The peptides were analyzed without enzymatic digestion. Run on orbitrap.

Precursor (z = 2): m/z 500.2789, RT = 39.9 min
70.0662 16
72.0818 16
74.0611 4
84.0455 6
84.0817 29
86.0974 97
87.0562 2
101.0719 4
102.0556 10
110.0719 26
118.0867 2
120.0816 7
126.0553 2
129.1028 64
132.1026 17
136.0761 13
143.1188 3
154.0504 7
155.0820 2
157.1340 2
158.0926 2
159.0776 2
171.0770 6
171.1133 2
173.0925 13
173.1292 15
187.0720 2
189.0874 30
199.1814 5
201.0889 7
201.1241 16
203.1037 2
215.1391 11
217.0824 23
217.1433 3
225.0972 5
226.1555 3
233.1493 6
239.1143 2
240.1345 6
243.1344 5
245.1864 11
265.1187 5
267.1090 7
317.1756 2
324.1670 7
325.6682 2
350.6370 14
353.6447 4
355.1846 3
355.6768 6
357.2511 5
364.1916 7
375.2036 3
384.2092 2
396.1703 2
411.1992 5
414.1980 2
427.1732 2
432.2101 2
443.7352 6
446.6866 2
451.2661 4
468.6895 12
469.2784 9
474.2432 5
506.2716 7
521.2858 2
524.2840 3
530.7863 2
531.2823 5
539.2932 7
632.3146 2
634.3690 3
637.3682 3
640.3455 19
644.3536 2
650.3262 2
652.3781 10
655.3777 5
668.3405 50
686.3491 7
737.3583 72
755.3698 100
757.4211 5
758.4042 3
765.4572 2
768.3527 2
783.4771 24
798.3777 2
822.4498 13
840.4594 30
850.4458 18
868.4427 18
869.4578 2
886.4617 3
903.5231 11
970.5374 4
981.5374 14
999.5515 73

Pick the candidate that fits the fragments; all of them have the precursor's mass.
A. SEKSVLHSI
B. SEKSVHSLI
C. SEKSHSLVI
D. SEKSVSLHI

Choose B, SEKSVHSLI. b and y ions matched: 9 for A, 11 for B, 6 for C and 8 for D.

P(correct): 99%
Identified fragments: 132.1026 (y(1)); 245.1864 (y(2)); 469.2784 (y(4)); 655.3777 (y(6)); 783.4771 (y(7)); 217.0824 (b(2)); 432.2101 (b(4)); 531.2823 (b(5)); 668.3405 (b(6)); 755.3698 (b(7)); 868.4427 (b(8)); 451.2661 (y(4)-H2O); 637.3682 (y(6)-H2O); 765.4572 (y(7)-H2O); 414.1980 (b(4)-H2O); 650.3262 (b(6)-H2O); 325.6682 (b(6)-H2O 2+); 737.3583 (b(7)-H2O); 850.4458 (b(8)-H2O); 189.0874 (a(2)); 640.3455 (a(6)); 840.4594 (a(8)); 999.5515 (precursor); 173.1292 (internal-SL-CO); 201.1241 (internal-SL); 225.0972 (internal-HS); 324.1670 (internal-SVH); 411.1992 (internal-SVHS); 72.0818 (immonium V); 84.0455 (immonium E-H2O); 84.0817 (immonium K-NH3); 86.0974 (immonium L/I); 102.0556 (immonium E); 110.0719 (immonium H)